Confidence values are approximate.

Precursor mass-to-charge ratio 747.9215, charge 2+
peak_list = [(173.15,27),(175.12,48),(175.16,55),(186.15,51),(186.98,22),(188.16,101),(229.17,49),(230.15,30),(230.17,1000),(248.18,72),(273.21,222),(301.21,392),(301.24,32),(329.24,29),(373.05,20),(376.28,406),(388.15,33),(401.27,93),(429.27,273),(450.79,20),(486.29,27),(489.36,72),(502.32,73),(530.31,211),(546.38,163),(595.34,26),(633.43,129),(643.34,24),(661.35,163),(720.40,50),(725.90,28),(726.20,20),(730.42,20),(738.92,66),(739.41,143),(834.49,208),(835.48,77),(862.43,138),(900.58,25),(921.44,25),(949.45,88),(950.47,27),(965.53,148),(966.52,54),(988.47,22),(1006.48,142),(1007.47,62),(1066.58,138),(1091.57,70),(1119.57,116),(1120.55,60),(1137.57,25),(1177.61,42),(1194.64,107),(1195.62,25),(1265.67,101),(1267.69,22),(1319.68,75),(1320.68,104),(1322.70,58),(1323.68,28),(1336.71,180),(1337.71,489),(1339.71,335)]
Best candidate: (tmt)-AQTMSNSGIK(tmt) - very strong
PTMs: a TMT 6/10/11-plex tag on the N-terminus and a TMT 6/10/11-plex tag on K10
Intensity explained: 62%
Backbone bonds with an ion: 8 of 9
From protein: Aminoacyl tRNA synthase complex-interacting multifunctional protein 1 (AIMP1, Q12904)
Location: 303-312
Species: Homo sapiens
Assignments: 376.28 is y1; 489.36 is y2; 546.38 is y3; 834.49 is y6; 965.53 is y7; 1066.58 is y8; 1194.64 is y9; 301.21 is b1; 429.27 is b2; 530.31 is b3; 661.35 is b4; 862.43 is b6; 1006.48 is b8; 1119.57 is b9; 1177.61 is y9-NH3; 643.34 is b4-H2O; 988.47 is b8-H2O; 273.21 is a1; 401.27 is a2; 502.32 is a3; 1091.57 is a9; 738.92 is parent-H2O(2+); 739.41 is parent-NH3(2+); 230.17 is intact tag

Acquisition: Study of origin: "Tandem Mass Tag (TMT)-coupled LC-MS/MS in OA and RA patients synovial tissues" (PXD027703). The biological material was derived from Homo sapiens. Conditions of this sample: run type: fraction series; material: synovial tissue; mixed groups: rheumatoid arthritis pools and osteoarthritis pools; extract: high pH reversed-phase peptide fraction. Digestion: trypsin. The spectra come from Q Exactive, and fragmentation was by HCD.